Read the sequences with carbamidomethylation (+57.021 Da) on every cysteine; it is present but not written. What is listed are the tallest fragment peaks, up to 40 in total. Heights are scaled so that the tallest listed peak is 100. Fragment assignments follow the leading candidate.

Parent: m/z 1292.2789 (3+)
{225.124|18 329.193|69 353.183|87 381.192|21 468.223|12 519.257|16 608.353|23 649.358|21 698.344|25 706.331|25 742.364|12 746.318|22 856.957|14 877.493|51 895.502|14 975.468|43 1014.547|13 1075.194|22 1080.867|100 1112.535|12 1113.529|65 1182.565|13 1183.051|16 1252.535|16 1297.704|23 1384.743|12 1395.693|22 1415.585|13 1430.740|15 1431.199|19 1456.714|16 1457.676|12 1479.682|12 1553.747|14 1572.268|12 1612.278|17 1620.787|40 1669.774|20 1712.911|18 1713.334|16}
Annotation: 225.124 b2 | 329.193 y3 | 353.183 b3 | 381.192 PPW internal | 468.223 SPPW internal | 519.257 b5-H2O | 608.353 y6-H3PO4 | 649.358 y13-H3PO4^2 | 698.344 y13^2 | 706.331 y6 | 746.318 PPWSYD internal | 856.957 y18-H3PO4^2 | 877.493 y9-H3PO4 | 975.468 y9 | 1014.547 y10-H3PO4 | 1112.535 y10 | 1297.704 y13-H3PO4 | 1384.743 y14-H3PO4 | 1395.693 y13 | 1479.682 y27^2 | 1553.747 y15 | 1572.268 y29-H3PO4^2 | 1620.787 y30-H3PO4^2 | 1669.774 y30^2 | 1712.911 y18-H3PO4
Match: (pyro)-QIQPSPPWSYDQSYQYLGSIASPSVHPATPIS(ph)PGR (confidence 0.90)
Modified residues: cyclisation to pyroglutamate on the N-terminus and phosphorylation on S32
Molecular formula: C173H253N44O56P
Precursor mass error: +2.8 ppm
Intensity explained: 64%
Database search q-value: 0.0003
Protein: Runt-related transcription factor 1 (RUNX1, Q01196)
Residues: 245-279
Taxon: Homo sapiens
Residues the ladder does not order: Q1-I2, P4-S5, P6-W8, S9-I20, A21-S22, P23-V25, P27-T29, P30-S32, P33-R35

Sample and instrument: Sample origin: Homo sapiens. Sample conditions: strain: Jurkat (CD22BBz CAR clone) co-incubated with NALM6; material: cells; time: 15 min co-incubation; extract: phosphopeptides (TiO2 and Fe-NTA enrichment); fraction: high pH fraction 11. Protease: trypsin. Measured on Q Exactive HF-X (HCD).